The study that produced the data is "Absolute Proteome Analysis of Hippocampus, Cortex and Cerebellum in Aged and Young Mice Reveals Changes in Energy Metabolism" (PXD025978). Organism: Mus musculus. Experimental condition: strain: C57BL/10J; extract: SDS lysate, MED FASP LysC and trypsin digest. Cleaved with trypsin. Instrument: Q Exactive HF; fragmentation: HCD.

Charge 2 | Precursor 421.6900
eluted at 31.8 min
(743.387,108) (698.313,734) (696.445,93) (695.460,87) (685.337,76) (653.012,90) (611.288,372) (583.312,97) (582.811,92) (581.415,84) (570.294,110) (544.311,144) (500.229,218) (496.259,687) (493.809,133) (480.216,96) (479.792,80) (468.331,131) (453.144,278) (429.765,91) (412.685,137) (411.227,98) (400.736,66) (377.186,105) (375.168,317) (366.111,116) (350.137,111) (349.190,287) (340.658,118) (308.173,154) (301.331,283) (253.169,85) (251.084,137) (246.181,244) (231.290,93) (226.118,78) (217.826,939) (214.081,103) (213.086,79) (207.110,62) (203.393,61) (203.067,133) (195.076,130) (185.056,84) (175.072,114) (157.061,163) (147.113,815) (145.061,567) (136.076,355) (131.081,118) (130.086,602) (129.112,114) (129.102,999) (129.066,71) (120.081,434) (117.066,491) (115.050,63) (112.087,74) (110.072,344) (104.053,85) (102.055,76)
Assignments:
a2 117.07
immonium F 120.08
y1-H2O 129.10
y1-NH3 130.09
b2 145.06
y1 147.11
int. SS-H2O 157.06
int. SS 175.07
int. SD-H2O 185.06
int. SD 203.07
b3-H2O 214.08
y2 246.18
int. FC 251.08
y6-H2O++ 340.66
y3 349.19
int. SDF 350.14
int. DFC 366.11
precursor-H2O++ 412.69
int. SDFC 453.14
y4 496.26
y5 611.29
y6 698.31
Call: GSSDFCVK
Estimated probability: 99%
PTMs: none; Elemental formula: C35H55N9O13S; Theoretical neutral mass: 841.3640 Da; Precursor error: +1.7 ppm; Explained intensity: 58%; Backbone bonds with an ion: 6 of 7; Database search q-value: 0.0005; From protein: Putative adenosylhomocysteinase 3 (Ahcyl2, Q68FL4); Location: 184-191; Protein's organism: Mus musculus; Measured neutral mass: 841.365 Da; Residues whose order the peaks leave open: G1-S2